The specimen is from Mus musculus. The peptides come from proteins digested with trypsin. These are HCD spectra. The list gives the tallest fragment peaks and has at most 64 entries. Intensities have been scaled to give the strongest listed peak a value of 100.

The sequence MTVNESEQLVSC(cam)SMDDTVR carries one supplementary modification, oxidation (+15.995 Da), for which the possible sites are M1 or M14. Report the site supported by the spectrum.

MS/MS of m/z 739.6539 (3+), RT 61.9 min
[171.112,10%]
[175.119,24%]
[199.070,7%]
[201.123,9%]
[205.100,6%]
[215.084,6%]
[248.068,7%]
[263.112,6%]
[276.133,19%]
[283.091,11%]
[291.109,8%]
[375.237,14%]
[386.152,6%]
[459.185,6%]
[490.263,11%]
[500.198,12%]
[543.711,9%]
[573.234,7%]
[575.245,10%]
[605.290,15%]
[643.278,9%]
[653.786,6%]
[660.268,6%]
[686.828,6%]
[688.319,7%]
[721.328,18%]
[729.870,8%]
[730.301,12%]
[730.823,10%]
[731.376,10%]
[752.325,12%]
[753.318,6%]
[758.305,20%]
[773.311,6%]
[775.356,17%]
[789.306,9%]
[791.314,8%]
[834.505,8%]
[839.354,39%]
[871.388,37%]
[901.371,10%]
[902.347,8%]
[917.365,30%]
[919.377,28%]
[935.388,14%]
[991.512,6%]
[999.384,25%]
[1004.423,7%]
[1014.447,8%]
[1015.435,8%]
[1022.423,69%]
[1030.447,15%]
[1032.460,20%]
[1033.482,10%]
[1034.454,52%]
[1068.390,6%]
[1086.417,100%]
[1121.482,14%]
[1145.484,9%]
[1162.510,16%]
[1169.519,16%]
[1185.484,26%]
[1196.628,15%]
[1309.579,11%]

Ion evidence (y7 at 839.354, b8 at 919.377 and y9 at 1086.417) fits M14, not M1. Modified at M14: MTVNESEQLVSC(cam)SM(ox)DDTVR.

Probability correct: 99%
Peaks accounted for:
  175.119 y1 +R
  375.237 y3 +TV
  490.263 y4 +D
  605.290 y5 +D
  752.325 y6 +M(ox)
  839.354 y7 +S
  999.384 y8 +C(cam)
  500.198 y8++
  1086.417 y9 +S
  543.711 y9++
  1185.484 y10 +V
  575.245 b5
  791.314 b7 +SE
  919.377 b8 +Q
  1032.460 b9 +L
  775.356 y7-CH4SO
  935.388 y8-CH4SO
  1022.423 y9-CH4SO
  1068.390 y9-H2O
  1121.482 y10-CH4SO
  1034.454 y18-H2O++
  215.084 b2-H2O
  773.311 b7-H2O
  901.371 b8-H2O
  902.347 b8-NH3
  1014.447 b9-H2O
  1015.435 b9-NH3
  205.100 a2
  201.123 int(TV)
  248.068 int(SC(cam))